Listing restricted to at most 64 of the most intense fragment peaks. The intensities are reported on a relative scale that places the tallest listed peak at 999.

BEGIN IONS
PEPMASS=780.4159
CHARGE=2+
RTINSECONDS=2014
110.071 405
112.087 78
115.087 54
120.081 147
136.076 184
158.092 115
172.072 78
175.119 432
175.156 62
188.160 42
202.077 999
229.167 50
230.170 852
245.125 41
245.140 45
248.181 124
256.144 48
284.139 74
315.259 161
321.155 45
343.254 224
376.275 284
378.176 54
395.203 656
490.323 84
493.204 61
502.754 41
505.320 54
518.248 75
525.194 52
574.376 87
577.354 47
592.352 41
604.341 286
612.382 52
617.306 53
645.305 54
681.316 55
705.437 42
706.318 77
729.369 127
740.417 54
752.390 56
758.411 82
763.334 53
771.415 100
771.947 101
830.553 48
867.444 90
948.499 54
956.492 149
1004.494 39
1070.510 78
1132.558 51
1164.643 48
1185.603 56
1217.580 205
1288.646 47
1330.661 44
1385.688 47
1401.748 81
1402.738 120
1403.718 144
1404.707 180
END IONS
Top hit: [+229.1629]-LFSYTDTQLSR
Assignment confidence: 99%
PTMs: a TMT 6/10/11-plex tag on the N-terminus
Formula: C67[13C]4H111N16[15N]O22
Calculated monoisotopic mass: 1558.8194 Da
Error: -1.4 ppm
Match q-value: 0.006
Fragment matches: 175.119 (y(1)), 604.341 (y(5)), 1070.510 (y(9)), 1217.580 (y(10)), 343.254 (b(1)), 490.323 (b(2)), 577.354 (b(3)), 740.417 (b(4)), 956.492 (b(6)), 1185.603 (b(8)), 158.092 (y(1)-NH3), 245.125 (y(2)-NH3), 315.259 (a(1)), 771.415 (precursor-H2O++), 112.087 (Imm-R-NH3), 120.081 (Imm-F), 136.076 (Imm-Y), 230.170 (tag ion)

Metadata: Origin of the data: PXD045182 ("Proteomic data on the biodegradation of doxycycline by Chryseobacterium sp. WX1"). The sample was sourced from Chryseobacterium sp. P567. Recorded for this sample: strain: WX1; material: cells; time: 24 h; medium: doxycycline degradation medium. Proteins were cut into peptides with trypsin. Acquisition: HCD on Orbitrap Exploris 480.